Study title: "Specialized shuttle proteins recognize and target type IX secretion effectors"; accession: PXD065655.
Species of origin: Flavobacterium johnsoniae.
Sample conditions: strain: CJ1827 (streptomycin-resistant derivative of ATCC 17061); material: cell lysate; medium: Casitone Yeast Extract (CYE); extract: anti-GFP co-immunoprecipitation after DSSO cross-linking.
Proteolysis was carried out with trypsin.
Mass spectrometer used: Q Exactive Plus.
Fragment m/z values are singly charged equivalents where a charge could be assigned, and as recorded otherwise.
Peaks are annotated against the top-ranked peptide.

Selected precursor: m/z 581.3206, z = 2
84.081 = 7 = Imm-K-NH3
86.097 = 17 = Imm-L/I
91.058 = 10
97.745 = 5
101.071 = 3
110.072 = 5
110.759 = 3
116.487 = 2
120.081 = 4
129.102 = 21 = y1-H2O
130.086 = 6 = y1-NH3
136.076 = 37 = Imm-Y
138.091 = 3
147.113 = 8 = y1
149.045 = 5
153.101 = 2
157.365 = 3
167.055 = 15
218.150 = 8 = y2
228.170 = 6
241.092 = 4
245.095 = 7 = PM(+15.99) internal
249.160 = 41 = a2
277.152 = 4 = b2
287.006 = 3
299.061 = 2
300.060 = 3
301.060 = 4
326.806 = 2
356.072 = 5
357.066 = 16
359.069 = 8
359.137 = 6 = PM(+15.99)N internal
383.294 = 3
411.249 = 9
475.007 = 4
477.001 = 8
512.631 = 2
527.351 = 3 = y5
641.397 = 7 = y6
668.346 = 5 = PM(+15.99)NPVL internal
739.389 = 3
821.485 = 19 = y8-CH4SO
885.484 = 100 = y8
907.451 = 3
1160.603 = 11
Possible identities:
* YLPM(+15.99)NPVLAK, probability 99%
Chemical formula: C54H88N12O14S | Theoretical neutral mass: 1160.6264 Da | Error: +0.2 ppm | Share of listed intensity explained: 66% | Backbone bonds with an ion: 5 of 9 | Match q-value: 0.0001 | Observed mass: 1160.627 Da | Order not shown by the fragments: Y1-L2, P3-M4, P6-L8